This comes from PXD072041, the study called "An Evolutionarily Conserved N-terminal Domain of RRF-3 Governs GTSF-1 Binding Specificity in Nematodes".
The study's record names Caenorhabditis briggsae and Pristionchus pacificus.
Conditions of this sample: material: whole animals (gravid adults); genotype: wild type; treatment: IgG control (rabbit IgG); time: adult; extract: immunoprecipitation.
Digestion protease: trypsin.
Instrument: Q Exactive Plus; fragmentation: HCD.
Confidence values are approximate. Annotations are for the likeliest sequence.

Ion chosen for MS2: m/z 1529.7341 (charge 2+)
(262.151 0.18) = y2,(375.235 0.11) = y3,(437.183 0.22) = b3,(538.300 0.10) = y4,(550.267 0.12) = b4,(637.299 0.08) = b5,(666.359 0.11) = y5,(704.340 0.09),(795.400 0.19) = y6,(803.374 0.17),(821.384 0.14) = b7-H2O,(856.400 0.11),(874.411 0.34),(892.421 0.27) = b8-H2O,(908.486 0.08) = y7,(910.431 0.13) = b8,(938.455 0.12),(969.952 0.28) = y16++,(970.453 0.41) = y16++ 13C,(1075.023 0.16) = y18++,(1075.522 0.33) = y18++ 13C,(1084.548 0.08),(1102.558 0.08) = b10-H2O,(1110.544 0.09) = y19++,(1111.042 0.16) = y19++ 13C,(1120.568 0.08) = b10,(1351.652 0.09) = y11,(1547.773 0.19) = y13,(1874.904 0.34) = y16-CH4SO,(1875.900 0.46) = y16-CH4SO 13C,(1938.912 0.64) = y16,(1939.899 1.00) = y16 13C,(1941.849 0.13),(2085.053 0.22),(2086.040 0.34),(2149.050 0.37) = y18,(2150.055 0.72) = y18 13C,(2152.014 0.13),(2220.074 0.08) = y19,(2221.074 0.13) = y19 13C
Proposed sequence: SYWLSTTAPIPM(ox)M(ox)PVNEAEIEQYISR, firm
Modifications: oxidation on M12 and oxidation on M13 | Chemical formula: C136H208N32O44S2 | Calculated mass: 3057.4464 Da | Matched intensity: 81% | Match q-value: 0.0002 | Protein: Let-2 (WBGene00107315, A0A2A6C679) | Measured neutral mass: 3057.454 Da | Stretches of unproven order: S1-W3, P9-I10, P11-M13, P14-V15, N16-E19, S25-R26